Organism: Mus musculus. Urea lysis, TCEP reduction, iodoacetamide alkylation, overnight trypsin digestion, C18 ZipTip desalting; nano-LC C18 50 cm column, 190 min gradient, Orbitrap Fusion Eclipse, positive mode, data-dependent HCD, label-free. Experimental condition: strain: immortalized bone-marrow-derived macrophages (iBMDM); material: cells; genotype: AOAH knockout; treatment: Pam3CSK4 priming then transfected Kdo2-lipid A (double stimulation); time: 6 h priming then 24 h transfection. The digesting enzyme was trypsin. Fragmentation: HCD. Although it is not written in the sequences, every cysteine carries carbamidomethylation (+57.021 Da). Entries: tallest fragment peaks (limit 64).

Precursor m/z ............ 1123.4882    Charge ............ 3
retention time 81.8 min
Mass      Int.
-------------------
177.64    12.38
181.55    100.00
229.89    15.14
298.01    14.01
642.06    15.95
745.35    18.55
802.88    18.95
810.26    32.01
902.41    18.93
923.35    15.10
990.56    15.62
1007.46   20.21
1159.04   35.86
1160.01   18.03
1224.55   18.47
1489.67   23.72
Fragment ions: y13²⁺ 745.35 | y16²⁺ 902.41 | y21²⁺ 1159.04 | b6 810.26 | b7 923.35 | y18-NH3²⁺ 1007.46
Peptide matches:
* (+42.01)-M(+15.99)ESEQM(+15.99)LEGQTQVAENPHSEYGLTDSVER (toss-up)